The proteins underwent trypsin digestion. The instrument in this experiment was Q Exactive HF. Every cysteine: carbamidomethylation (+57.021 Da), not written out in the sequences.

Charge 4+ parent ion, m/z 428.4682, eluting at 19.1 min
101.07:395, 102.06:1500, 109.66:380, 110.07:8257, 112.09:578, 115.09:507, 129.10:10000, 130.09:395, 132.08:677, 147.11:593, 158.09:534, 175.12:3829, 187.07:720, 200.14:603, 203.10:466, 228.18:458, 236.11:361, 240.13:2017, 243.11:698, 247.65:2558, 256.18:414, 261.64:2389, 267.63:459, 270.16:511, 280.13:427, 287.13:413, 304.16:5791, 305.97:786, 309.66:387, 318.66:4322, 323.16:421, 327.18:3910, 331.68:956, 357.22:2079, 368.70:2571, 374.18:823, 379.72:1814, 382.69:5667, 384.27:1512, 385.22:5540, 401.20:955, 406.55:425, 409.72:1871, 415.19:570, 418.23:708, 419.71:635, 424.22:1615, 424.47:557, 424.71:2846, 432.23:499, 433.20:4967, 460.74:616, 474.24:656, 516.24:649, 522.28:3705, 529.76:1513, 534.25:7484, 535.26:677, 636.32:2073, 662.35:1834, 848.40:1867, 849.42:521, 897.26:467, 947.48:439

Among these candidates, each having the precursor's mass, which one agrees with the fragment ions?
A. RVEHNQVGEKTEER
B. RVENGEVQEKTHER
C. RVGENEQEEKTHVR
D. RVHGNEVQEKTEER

Choice A (RVEHNQVGEKTEER). The b and y ions that match come to 20 for A, 5 for B, 3 for C and 9 for D.

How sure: 99%
Peak identities: 110.07 -> immonium H, 534.25 -> y4, 304.16 -> y2, 382.69 -> b6^2, 385.22 -> b3, 433.20 -> y3, 318.66 -> b5^2, 175.12 -> y1, 522.28 -> b4, 424.71 -> y7^2, 261.64 -> b4^2, 357.22 -> a3, 636.32 -> b5, 848.40 -> y7, 662.35 -> y5, 424.22 -> p-17^4, 529.76 -> y9-17^2, 102.06 -> immonium E, 331.68 -> y5^2, 374.18 -> b6-17^2, 187.07 -> GE internal, 243.11 -> NQ internal, 474.24 -> y8^2, 516.24 -> y4-18, 460.74 -> b8^2, 112.09 -> immonium R-17, 415.19 -> y3-18, 424.47 -> p-17^4 M+1, 158.09 -> y1-17, 432.23 -> b7^2, 267.63 -> y4^2, 228.18 -> a2, 947.48 -> y8, 323.16 -> y5-17^2, 256.18 -> b2, 287.13 -> y2-17, 101.07 -> immonium Q, 309.66 -> b5-18^2